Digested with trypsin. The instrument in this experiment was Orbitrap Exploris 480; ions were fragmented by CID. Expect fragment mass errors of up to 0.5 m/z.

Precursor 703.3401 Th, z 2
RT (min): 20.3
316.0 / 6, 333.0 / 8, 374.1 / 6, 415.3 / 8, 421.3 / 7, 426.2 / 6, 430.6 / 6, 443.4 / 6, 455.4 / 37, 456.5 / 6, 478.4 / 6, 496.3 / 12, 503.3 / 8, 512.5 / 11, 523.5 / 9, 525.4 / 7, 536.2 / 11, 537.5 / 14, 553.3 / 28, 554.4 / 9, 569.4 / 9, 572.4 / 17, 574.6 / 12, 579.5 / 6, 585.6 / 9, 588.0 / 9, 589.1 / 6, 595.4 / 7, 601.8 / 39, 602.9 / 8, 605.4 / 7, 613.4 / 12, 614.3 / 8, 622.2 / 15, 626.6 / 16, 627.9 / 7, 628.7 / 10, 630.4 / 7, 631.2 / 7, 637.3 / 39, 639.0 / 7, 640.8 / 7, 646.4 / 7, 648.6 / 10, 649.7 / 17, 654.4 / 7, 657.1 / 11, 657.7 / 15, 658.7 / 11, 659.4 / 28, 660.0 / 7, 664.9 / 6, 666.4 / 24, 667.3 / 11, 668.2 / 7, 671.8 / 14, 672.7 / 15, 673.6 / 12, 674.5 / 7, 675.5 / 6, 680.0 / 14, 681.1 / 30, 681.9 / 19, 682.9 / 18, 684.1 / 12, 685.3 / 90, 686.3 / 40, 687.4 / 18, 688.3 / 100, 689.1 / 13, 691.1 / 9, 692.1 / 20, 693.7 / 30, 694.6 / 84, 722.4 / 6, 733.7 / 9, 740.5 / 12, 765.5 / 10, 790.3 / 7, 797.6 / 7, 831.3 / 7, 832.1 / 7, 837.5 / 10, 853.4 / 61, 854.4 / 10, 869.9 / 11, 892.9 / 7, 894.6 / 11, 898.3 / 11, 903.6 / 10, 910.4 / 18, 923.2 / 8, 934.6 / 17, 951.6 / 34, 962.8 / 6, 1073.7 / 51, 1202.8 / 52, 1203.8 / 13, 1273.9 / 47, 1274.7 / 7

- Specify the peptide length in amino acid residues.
  Its length is 15 residues.

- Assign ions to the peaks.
  y4 at 496.3; y5 at 553.3; y6 at 666.4; y9 at 837.5; y10 at 894.6; y11 at 951.6; b4 at 455.4; b5 at 512.5; b6 at 569.4; b7 at 626.6; b9 at 740.5; b10 at 853.4; b11 at 910.4; b12 at 1073.7; b13 at 1202.8; b14 at 1273.9; y5-NH3 at 536.2; b9-H2O at 722.4; p-H2O(2+) at 694.6; b4 M+1 at 456.5; y5 M+1 at 554.4; y6 M+1 at 667.3; b10 M+1 at 854.4; b13 M+1 at 1203.8; b14 M+1 at 1274.7

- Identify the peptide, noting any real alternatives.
  FPPLGGGGGIGYEAN (near certain)

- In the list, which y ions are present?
  y4, y5, y6, y9, y10 and y11.

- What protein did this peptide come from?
  Splicing factor, proline- and glutamine-rich (Sfpq, Q8VIJ6), residues 623 to 637.

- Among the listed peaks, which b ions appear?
  b4, b5, b6, b7, b9, b10, b11, b12, b13 and b14.

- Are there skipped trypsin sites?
  It has none.